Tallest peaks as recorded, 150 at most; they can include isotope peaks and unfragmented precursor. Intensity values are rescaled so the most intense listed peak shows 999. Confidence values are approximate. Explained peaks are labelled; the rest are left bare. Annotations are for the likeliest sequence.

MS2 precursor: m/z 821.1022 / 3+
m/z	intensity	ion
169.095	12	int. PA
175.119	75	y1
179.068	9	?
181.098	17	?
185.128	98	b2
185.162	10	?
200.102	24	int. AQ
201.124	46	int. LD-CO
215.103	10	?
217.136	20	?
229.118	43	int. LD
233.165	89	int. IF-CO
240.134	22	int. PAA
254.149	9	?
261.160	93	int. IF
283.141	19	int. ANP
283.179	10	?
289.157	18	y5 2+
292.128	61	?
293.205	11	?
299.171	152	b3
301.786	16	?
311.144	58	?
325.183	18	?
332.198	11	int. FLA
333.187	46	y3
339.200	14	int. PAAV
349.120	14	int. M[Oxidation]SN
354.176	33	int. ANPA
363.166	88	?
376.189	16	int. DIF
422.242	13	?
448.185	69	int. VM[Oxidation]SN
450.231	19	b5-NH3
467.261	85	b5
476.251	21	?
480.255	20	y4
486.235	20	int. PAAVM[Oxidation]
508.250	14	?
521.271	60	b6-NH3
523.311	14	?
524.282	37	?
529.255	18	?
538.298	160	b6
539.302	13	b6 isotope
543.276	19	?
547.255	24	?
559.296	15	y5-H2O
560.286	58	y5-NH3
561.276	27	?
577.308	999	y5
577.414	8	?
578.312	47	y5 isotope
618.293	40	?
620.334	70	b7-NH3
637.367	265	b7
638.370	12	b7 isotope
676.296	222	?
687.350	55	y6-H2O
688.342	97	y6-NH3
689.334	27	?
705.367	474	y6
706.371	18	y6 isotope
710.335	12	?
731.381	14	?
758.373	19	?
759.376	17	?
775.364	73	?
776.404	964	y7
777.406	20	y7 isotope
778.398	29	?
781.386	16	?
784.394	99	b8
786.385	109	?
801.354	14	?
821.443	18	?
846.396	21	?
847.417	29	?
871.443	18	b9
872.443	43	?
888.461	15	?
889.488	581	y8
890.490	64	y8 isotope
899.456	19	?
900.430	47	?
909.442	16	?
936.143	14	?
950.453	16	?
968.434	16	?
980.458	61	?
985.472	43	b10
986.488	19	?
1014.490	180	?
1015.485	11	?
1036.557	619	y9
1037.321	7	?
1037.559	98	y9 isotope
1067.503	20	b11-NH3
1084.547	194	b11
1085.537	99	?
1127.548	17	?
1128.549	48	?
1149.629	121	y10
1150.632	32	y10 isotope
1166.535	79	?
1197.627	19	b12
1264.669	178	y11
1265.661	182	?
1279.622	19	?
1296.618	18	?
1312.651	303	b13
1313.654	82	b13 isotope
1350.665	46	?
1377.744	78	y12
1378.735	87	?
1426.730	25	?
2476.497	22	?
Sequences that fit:
#1 IANPAAVM[Oxidation]SNVLDIFLAQPFGTR [0.99]
PTMs: oxidation on M8
Theoretical neutral mass: 2460.2835 Da
Precursor error: +0.5 ppm
Bond coverage: 19 of 22
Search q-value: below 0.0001
Protein's organism: Sordaria macrospora
Neutral mass: 2460.285 Da
Probably co-isolated: YQALWAQASEFEAK (2+, m/z 821.40): b2 (292.13), b3 (363.17), b4 (476.25), y6 (710.34), y11 (1279.62), y12 (1350.67)

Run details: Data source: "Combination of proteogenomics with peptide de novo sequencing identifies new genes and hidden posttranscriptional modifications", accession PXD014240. The sample derives from Sordaria macrospora. The sample: strain: R19027 (wild type); genotype: wild type; genome: PRJNA391581; material: mycelium; time: 7 days; medium: BMM liquid medium; method: trypsin digestion, pH 8. Peptides were generated by digestion with trypsin.